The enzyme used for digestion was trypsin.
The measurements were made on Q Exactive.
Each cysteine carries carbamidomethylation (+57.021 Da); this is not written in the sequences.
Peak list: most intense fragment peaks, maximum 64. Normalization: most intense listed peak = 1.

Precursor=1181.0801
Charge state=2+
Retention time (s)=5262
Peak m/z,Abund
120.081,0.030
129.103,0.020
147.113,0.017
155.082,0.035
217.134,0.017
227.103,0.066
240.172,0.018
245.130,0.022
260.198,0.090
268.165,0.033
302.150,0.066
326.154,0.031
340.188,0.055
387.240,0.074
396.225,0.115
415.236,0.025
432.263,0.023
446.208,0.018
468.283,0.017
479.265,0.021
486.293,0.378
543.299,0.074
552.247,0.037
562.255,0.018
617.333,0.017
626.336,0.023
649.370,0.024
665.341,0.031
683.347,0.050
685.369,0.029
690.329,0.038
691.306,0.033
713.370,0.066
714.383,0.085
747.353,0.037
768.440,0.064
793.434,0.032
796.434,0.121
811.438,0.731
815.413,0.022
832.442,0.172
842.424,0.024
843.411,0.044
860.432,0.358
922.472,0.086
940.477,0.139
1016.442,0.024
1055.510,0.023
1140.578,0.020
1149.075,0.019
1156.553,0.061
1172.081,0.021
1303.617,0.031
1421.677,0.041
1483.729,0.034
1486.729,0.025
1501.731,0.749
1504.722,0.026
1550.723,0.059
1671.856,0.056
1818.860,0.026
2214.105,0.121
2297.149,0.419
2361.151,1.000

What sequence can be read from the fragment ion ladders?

For precursor m/z 1181.0801 and charge 2+: neutral mass 2360.146 Da.

Reading the y ions from the C-terminus, with water plus a proton (19.018) as the start:
y1 147.113: +128.095 = K
y2 260.198: +113.085 = L/I
y4 486.293: +226.095 = possibly E + P (order not shown)
y5 617.333: +131.040 = M
y6 714.383: +97.050 = P
y7 811.438: +97.055 = P
y8 940.477: +129.039 = E
y9 1055.510: +115.033 = D
y10 1156.553: +101.043 = T
y11 1303.617: +147.064 = F
y13 1501.731: +198.114 = possibly P + T (order not shown)
y15 1671.856: +170.125 = possibly A + V, or G + L/I (order not shown)
y? 2214.105: +542.249 = residues not identified by this step
The last y ion falls 147.05 short of MH+, which corresponds to F

b ions read from the N-terminal end; the starting point is a proton (1.007):
b2 245.130: +244.123 = possibly F + P, or L/I + M (order not shown)
b3 302.150: +57.020 = G
b4 415.236: +113.086 = L/I
b5 543.299: +128.063 = Q
b6 690.329: +147.030 = M(+15.99)
b7 747.353: +57.024 = G
b8 860.432: +113.079 = L/I
b? 1421.677: +561.245 = residues not identified by this step
b? 1550.723: +129.046 = E

Joining the ladders at b 245.130 and y 2214.105: 97.07 = P

From these steps alone: FPGLQM[+15.9949]GL<198.114>FTDEPPM<226.095>LK. I and L are not distinguished.

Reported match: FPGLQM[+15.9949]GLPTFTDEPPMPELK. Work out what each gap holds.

198.114 = PT (calculated 198.100)
226.095 = PE (calculated 226.095)
The peptide's calculated mass is 2360.143 Da.

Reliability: confident, 99%
Assignments: 2361.151 prec; 1501.731 y13; 811.438 y7; 486.293 y4; 860.432 b8; 832.442 a8; 940.477 y8; 2214.105 y20; 796.434 b8-CH4SO; 396.225 int. PGLQ; 260.198 y2; 922.472 y8-H2O; 714.383 y6; 543.299 b5; 387.240 a4; 227.103 int. EP; 302.150 b3; 1156.553 y10; 1550.723 b14; 1671.856 y15; 340.188 int. PEL; 843.411 b8-NH3; 1421.677 b13; 690.329 b6; 747.353 b7; 552.247 int. PPMPE; 155.082 int. PG; 1483.729 y13-H2O; 268.165 int. PGL; 793.434 y7-H2O; 1303.617 y11; 326.154 int. PPM; 120.081 imm. F; 1818.860 y16; 1486.729 b14-CH4SO; 415.236 b4; 842.424 b8-H2O; 1055.510 y9; 245.130 b2; 1172.081 prec-H2O²⁺; 129.103 y1-H2O; 1149.075 prec-CH4SO²⁺; 562.255 int. PTFTD; 446.208 int. GLQM[+15.9949]; 617.333 y5; 147.113 y1; 468.283 y4-H2O; 217.134 a2